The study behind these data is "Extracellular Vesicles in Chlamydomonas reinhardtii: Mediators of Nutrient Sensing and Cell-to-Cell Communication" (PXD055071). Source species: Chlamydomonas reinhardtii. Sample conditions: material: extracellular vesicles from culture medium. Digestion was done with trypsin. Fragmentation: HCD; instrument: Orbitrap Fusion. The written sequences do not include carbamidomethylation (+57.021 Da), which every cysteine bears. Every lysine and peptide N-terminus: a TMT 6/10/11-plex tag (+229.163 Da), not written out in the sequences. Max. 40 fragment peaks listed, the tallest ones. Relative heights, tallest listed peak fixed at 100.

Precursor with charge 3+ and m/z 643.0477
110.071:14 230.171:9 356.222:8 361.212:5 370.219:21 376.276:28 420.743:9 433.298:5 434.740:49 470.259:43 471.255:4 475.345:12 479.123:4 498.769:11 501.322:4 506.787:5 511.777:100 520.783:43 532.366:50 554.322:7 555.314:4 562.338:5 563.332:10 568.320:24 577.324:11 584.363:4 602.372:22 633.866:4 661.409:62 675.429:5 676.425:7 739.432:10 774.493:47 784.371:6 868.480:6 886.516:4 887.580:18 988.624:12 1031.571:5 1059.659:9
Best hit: GLTTHEATLLEGVK, probability 0.99
Mods: only the fixed ones
Formula: C80[13C]8H149N19[15N]2O26
Calculated monoisotopic mass: 1926.1192 Da
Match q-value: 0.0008
Protein match: Uncharacterized protein (CHLRE_06g278212v5, A0A2K3DP61)
Protein positions: 543-556
Protein's organism: Chlamydomonas reinhardtii
Order not fixed by the main ion series: G1-T3
Fragment assignments:
110.071,imm. H
230.171,whole tag
361.212,b5-H2O++
370.219,b5++
376.276,y1
434.740,b6++
470.259,b7++
475.345,y2
501.322,b3
511.777,b8-H2O++
520.783,b8++
532.366,y3
568.320,b9-H2O++
577.324,b9++
584.363,b4-H2O
602.372,b4
633.866,b10++
661.409,y4
739.432,b5
774.493,y5
868.480,b6
887.580,y6
988.624,y7
1059.659,y8